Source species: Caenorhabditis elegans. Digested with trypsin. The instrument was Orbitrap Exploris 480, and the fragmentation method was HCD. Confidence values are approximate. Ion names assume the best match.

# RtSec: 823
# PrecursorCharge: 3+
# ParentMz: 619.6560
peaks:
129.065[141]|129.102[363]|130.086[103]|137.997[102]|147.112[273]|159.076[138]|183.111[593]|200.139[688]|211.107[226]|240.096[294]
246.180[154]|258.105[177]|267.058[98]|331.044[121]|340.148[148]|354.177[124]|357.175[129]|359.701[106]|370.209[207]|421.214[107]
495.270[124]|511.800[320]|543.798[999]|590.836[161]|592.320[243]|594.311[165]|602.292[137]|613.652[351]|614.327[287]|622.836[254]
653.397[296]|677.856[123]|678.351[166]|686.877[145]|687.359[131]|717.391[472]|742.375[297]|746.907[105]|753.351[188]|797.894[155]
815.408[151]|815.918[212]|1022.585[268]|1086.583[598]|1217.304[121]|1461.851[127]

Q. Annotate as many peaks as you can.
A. 129.102: y1-H2O, 130.086: y1-NH3, 147.112: y1, 159.076: GT internal, 200.139: a2, 211.107: b2-NH3, 240.096: EQ-H2O internal, 246.180: y2, 258.105: EQ internal, 340.148: b3-NH3, 357.175: b3, 370.209: PSGK internal, 495.270: y9++, 511.800: y10-CH4SO++, 543.798: y10++, 590.836: y12-CH4SO++, 594.311: y11++, 613.652: precursor-H2O+++, 614.327: y12-NH3++, 622.836: y12++, 653.397: y6-CH4SO, 677.856: y13-H2O++, 678.351: y13-NH3++, 686.877: y13++, 717.391: y6, 742.375: y14-NH3++, 753.351: b7-H2O, 797.894: b15-NH3++, 815.408: y15++, 1086.583: y10

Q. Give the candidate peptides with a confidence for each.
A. QVEQQGTPSGKPQM(+15.99)VVK
Posterior probability: 0.99

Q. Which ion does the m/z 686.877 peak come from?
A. The peak at m/z 686.877 is assigned to y13++, which represents the last 13 residues (QGTPSGKPQMVVK), charge 2+.

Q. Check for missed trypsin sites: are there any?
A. None.

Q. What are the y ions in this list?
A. y1, y2, y6, y9, y10, y11, y12, y13 and y15.

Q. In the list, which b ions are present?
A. b3.